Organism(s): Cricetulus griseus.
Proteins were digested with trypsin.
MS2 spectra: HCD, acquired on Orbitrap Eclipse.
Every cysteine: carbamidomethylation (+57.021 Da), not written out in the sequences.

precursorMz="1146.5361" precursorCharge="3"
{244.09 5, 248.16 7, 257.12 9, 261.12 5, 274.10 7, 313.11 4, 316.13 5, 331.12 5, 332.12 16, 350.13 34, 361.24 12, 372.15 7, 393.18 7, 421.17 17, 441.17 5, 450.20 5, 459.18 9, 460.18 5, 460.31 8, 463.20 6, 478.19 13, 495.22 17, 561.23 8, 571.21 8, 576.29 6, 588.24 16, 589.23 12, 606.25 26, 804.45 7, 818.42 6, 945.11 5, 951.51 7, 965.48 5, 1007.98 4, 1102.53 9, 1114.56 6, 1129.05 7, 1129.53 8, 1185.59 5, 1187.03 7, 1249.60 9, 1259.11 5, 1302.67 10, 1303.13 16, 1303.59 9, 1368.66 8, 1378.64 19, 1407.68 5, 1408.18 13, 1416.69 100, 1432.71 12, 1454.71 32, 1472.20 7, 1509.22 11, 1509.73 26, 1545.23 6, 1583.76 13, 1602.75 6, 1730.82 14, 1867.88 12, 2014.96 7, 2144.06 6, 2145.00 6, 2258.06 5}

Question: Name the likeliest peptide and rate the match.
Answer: FSDAGQPMSFILEFHFEPNEYFTNEVLTK (prob. 99%)

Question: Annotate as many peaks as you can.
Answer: 248.16 [y2], 361.24 [y3], 460.31 [y4], 804.45 [y7], 951.51 [y8], 1114.56 [y9], 1454.71 [y12], 1583.76 [y13], 1730.82 [y14], 1867.88 [y15], 2014.96 [y16], 1007.98 [y16²⁺], 1129.05 [y18²⁺], 1185.59 [y19²⁺], 1259.11 [y20²⁺], 1416.69 [y23²⁺], 1509.22 [y25²⁺], 350.13 [b3], 421.17 [b4], 478.19 [b5], 606.25 [b6], 1407.68 [y23-H2O²⁺], 1408.18 [y23-NH3²⁺], 1472.20 [y24-NH3²⁺], 332.12 [b3-H2O], 460.18 [b5-H2O], 588.24 [b6-H2O], 589.23 [b6-NH3], 393.18 [a4], 450.20 [a5], 244.09 [internal NE], 257.12 [internal AGQ], 274.10 [internal SDA], 316.13 [internal PMS], 331.12 [internal SDAG], 372.15 [internal DAGQ], 463.20 [internal PMSF], 576.29 [internal PMSFI], 1509.73 [y25²⁺+i]

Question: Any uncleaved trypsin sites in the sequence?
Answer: No.

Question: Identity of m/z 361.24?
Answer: m/z 361.24 represents y3, namely the last 3 residues (LTK), charge 1+.

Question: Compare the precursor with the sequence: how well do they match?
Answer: Calc. m/z 1146.5393, error -2.8 ppm.

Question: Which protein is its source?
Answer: Nucleosome assembly protein 1-like 1 isoform 1 (H671_1g2981, A0A061IHW7), residues 244 to 272 (shared; other genes: 3).